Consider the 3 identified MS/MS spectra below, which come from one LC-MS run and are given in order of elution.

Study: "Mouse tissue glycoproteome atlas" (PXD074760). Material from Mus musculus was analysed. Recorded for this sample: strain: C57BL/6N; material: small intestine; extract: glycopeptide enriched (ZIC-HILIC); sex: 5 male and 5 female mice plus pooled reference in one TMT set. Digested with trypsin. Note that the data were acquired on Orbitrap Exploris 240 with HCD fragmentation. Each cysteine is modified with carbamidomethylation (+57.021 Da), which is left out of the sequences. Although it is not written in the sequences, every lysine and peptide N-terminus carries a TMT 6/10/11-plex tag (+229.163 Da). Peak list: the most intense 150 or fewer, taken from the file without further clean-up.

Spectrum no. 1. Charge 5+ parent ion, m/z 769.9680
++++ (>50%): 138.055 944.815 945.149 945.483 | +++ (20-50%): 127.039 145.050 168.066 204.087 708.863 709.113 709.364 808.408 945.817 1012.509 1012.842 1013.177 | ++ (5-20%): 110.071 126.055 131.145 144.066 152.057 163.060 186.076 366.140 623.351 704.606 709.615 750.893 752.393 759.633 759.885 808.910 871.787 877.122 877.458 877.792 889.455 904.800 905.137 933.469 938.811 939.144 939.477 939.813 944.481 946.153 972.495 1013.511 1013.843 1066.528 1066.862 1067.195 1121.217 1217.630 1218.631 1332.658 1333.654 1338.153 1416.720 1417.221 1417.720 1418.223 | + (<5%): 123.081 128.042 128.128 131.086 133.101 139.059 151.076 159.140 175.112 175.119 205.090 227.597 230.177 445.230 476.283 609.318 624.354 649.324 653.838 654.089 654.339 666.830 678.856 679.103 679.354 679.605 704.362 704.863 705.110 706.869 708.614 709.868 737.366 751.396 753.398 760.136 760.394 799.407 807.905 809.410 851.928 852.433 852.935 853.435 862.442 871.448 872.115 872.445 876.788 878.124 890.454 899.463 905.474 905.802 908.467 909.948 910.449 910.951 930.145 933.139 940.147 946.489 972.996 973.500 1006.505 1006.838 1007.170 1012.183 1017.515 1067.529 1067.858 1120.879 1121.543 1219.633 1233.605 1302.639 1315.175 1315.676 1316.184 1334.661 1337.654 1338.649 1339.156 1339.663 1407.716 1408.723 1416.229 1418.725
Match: HENNTKDNSIQHEFSLTR carrying about 1216 Da of N-glycan of unsettled composition, taking the precursor as the M+1 isotope peak
Chance of being right: 0.90
Observed mass: 3844.804 Da
Peaks accounted for: immonium H = 110.07 | reporter = 128.13 | reporter = 131.15 | HexNAc fragment = 138.06 | HexNAc fragment M+1 = 139.06 | HexNAc fragment = 144.07 | HexNAc-2H2O = 168.07 | y1+ = 175.12 | HexNAc-H2O = 186.08 | HexNAc = 204.09 | HexNAc M+1 = 205.09 | HexHexNAc = 366.14 | y7++ = 445.23 | y4+ = 476.28 | y10++ = 609.32 | y5+ = 623.35 | y5+ M+1 = 624.35 | Y1++++ = 708.61 | y6+ = 752.39 | y6+ M+1 = 753.40 | y7-H2O+ = 871.45 | y7-H2O+ M+1 = 872.45 | Y0+++ = 876.79 | y7+ = 889.46 | y7+ M+1 = 890.45 | Y2+++ = 1012.18 | y8+ = 1017.52 | y10+ = 1217.63 | y10+ M+1 = 1218.63 | y10+ M+2 = 1219.63 | Y1++ = 1416.23

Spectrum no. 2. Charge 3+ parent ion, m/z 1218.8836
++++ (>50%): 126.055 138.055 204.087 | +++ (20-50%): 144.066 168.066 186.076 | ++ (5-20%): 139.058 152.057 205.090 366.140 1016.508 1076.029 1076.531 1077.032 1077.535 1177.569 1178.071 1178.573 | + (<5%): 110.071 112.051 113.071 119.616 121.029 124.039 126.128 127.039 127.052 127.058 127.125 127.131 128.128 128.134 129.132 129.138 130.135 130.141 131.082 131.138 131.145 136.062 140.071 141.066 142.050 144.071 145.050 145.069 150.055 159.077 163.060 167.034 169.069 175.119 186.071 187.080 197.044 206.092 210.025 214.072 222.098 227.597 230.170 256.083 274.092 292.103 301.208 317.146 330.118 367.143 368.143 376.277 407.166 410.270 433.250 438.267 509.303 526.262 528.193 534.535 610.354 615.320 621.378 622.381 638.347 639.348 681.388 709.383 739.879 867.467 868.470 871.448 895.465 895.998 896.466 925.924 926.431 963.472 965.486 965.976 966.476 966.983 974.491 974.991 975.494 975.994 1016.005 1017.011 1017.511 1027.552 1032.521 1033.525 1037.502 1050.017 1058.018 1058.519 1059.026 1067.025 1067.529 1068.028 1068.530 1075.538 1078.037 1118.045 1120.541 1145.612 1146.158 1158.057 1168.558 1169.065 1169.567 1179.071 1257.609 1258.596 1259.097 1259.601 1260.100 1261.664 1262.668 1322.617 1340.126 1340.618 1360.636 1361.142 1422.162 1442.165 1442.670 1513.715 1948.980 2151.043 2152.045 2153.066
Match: AHAEAWHLYNSTYR plus an N-glycan near 1705 Da; its composition is open, taking the precursor as the M+2 isotope peak
Chance of being right: 0.90
Observed mass: 3653.629 Da
Peaks accounted for: reporter = 126.13 | reporter = 127.13 | reporter = 127.13 | reporter = 128.13 | reporter = 128.13 | reporter = 129.13 | reporter = 129.14 | reporter = 130.14 | reporter = 130.14 | reporter = 131.14 | reporter = 131.15 | HexNAc fragment = 138.06 | HexNAc fragment M+1 = 139.06 | HexNAc fragment = 144.07 | HexNAc fragment M+1 = 145.07 | HexNAc-2H2O = 168.07 | HexNAc-2H2O M+1 = 169.07 | y1+ = 175.12 | HexNAc-H2O = 186.08 | HexNAc-H2O M+1 = 187.08 | HexNAc = 204.09 | HexNAc M+1 = 205.09 | HexNAc M+2 = 206.09 | whole tag = 230.17 | b1+ = 301.21 | HexHexNAc = 366.14 | HexHexNAc M+1 = 367.14 | HexHexNAc M+2 = 368.14 | b2+ = 438.27 | b3+ = 509.30 | a4+ = 610.35 | b4+ = 638.35 | b4+ M+1 = 639.35 | a5+ = 681.39 | b5+ = 709.38 | a6+ = 867.47 | a6+ M+1 = 868.47 | b6+ = 895.47 | b6+ M+1 = 896.47 | Y0++ = 974.49 | Y0++ M+1 = 974.99 | Y0++ M+2 = 975.49 | Y0++ M+3 = 975.99 | b7+ = 1032.52 | b7+ M+1 = 1033.53 | Y1++ = 1076.03 | Y1++ M+1 = 1076.53 | Y1++ M+2 = 1077.03 | Y1++ M+3 = 1077.54 | Y2++ = 1177.57 | Y2++ M+1 = 1178.07 | Y2++ M+2 = 1178.57 | Y2++ M+3 = 1179.07 | Y3++ = 1258.60 | Y3++ M+1 = 1259.10 | Y3++ M+2 = 1259.60 | Y3++ M+3 = 1260.10 | Y1+ = 2151.04 | Y1+ M+1 = 2152.05 | Y1+ M+2 = 2153.07

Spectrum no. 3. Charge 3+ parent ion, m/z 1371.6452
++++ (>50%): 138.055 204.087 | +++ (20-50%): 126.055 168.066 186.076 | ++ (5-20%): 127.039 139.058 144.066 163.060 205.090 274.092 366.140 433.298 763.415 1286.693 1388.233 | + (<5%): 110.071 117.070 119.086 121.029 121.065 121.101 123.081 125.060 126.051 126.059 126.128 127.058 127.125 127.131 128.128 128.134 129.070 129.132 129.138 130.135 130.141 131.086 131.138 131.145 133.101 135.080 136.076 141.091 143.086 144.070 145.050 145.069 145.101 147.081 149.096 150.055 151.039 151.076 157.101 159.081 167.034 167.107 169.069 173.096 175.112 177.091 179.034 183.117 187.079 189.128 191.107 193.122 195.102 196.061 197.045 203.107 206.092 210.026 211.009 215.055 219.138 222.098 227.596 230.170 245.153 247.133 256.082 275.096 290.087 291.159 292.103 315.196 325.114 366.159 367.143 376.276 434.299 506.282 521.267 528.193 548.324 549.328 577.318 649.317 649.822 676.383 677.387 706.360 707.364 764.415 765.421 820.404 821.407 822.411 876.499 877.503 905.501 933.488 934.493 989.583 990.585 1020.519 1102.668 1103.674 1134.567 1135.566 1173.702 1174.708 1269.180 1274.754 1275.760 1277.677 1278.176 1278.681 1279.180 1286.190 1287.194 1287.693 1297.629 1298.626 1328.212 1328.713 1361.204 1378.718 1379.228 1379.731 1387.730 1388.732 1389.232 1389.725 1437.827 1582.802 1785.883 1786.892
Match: FEAENISNYTALLLSQDGK carrying about 1541 Da of N-glycan of unsettled composition, taking the precursor as the M+1 isotope peak
Chance of being right: 0.90
Observed mass: 4111.914 Da
Peaks accounted for: reporter = 126.13 | reporter = 127.13 | reporter = 127.13 | reporter = 128.13 | reporter = 128.13 | reporter = 129.13 | reporter = 129.14 | reporter = 130.14 | reporter = 130.14 | reporter = 131.14 | reporter = 131.15 | HexNAc fragment = 138.06 | HexNAc fragment M+1 = 139.06 | HexNAc fragment = 144.07 | HexNAc fragment M+1 = 145.07 | HexNAc-2H2O = 168.07 | HexNAc-2H2O M+1 = 169.07 | HexNAc-H2O = 186.08 | HexNAc-H2O M+1 = 187.08 | HexNAc = 204.09 | HexNAc M+1 = 205.09 | HexNAc M+2 = 206.09 | whole tag = 230.17 | HexHexNAc = 366.14 | HexHexNAc M+1 = 367.14 | y1+ = 376.28 | y2+ = 433.30 | y2+ M+1 = 434.30 | b2+ = 506.28 | Hex2HexNAc = 528.19 | y3+ = 548.32 | y3+ M+1 = 549.33 | y4+ = 676.38 | y4+ M+1 = 677.39 | b4+ = 706.36 | b4+ M+1 = 707.36 | y5+ = 763.42 | y5+ M+1 = 764.42 | y5+ M+2 = 765.42 | b5+ = 820.40 | b5+ M+1 = 821.41 | b5+ M+2 = 822.41 | y6+ = 876.50 | y6+ M+1 = 877.50 | b6+ = 933.49 | b6+ M+1 = 934.49 | y7+ = 989.58 | y7+ M+1 = 990.59 | b7+ = 1020.52 | y8+ = 1102.67 | y8+ M+1 = 1103.67 | y9+ = 1173.70 | y9+ M+1 = 1174.71 | y10+ = 1274.75 | y10+ M+1 = 1275.76 | Y0++ = 1286.19 | Y0++ M+1 = 1286.69 | Y0++ M+2 = 1287.19 | Y0++ M+3 = 1287.69 | Y1++ = 1387.73 | Y1++ M+1 = 1388.23 | Y1++ M+2 = 1388.73 | Y1++ M+3 = 1389.23